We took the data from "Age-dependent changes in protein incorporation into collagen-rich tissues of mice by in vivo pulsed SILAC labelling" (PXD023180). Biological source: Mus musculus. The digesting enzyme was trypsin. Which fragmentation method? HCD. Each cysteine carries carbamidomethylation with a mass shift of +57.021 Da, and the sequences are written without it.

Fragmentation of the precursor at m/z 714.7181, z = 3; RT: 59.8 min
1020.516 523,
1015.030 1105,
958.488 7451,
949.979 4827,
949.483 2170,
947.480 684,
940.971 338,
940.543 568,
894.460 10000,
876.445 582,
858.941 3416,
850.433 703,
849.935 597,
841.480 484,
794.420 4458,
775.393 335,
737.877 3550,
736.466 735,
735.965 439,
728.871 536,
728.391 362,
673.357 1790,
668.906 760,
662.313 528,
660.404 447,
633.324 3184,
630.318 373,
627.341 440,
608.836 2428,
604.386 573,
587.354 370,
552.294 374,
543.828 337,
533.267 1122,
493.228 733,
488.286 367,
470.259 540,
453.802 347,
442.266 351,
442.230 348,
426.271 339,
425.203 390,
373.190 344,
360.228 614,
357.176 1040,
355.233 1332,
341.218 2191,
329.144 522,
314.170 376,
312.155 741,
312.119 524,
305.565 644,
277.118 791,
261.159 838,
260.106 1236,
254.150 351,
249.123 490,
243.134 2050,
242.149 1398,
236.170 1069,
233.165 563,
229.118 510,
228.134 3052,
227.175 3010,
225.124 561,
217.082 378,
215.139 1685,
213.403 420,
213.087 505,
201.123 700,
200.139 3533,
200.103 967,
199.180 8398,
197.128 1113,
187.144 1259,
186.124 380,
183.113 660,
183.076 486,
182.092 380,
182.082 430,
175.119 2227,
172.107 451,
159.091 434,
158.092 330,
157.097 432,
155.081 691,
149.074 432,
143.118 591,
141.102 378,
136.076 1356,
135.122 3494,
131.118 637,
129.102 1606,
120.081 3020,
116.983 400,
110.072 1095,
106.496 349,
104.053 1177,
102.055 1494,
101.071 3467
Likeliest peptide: LLQAEIEELRATLEQTER 99%
Mods: none
Theoretical neutral mass: 2141.1328 Da
Observed mass: 2141.132 Da
Cleavage: one end was not made by the enzyme
Fragment ions:
  101.07 imm Q
  102.06 imm E
  158.09 y1-NH3
  172.11 int(QA-CO)
  175.12 y1
  187.14 int(TL-CO)
  197.13 int(TL-H2O)
  199.18 a2
  200.10 int(QA)
  215.14 int(TL)
  225.12 int(EI-H2O)
  227.18 b2
  242.15 int(LQ)
  243.13 int(EI)
  314.17 int(AEI)
  329.14 int(QAE)
  355.23 b3
  426.27 b4
  442.23 int(LQAE)
  533.27 y4
  552.29 y9²⁺
  608.84 y10²⁺
  662.31 y5
  673.36 y11²⁺
  728.87 y12-H2O²⁺
  737.88 y12²⁺
  775.39 y6
  794.42 y13²⁺
  849.94 y14-H2O²⁺
  850.43 y14-NH3²⁺
  858.94 y14²⁺
  876.45 y7
  894.46 y15²⁺
  947.48 y8
  949.48 y16-H2O²⁺
  949.98 y16-NH3²⁺
  958.49 y16²⁺
  1015.03 y17²⁺